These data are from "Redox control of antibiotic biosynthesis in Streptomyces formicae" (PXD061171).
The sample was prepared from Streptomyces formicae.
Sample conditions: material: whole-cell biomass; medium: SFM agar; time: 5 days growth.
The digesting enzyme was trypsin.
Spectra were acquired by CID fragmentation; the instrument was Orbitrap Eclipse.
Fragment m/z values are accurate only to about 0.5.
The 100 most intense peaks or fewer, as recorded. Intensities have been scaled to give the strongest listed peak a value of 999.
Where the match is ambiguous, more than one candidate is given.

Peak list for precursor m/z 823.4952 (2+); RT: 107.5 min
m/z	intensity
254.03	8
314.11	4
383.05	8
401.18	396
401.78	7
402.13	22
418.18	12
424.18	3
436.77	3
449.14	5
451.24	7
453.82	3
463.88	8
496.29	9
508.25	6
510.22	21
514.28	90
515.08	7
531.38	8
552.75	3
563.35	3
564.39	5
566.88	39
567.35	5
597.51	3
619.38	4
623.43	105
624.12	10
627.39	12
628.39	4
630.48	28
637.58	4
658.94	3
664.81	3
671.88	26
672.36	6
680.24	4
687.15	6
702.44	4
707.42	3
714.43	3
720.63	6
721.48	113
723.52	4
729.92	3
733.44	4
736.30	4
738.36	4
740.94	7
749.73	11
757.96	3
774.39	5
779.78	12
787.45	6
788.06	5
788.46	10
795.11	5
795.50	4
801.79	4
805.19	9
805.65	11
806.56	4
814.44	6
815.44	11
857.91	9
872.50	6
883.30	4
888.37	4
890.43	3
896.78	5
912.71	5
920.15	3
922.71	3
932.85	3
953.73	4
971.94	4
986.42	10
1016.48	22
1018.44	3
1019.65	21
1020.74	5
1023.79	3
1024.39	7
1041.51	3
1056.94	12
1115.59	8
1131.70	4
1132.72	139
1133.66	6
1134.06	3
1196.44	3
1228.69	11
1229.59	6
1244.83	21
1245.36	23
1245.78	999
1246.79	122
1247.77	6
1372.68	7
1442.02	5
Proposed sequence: (+304.21)-LLVGQGFLLPVGE
Est. probability: 99%
Alternative assignments: none in contention
Modifications: a TMTpro tag on the N-terminus
Elemental formula: C72[13C]7H129N15[15N]2O20
Calculated mass: 1644.9775 Da
Precursor error: -1.0 ppm
Bonds covered: 4 of 12
Organism: Streptomyces formicae
Precursor neutral mass: 1644.976 Da
Order not shown by the fragments: L1-V3, G4-F7, P10-E13
Marked peaks: 401.18 is y4, 514.28 is y5, 515.08 is y5 13C, 630.48 is b3, 1016.48 is y10, 1019.65 is b7, 1020.74 is b7 13C, 1132.72 is b8, 1133.66 is b8 13C, 1245.78 is b9, 1246.79 is b9 13C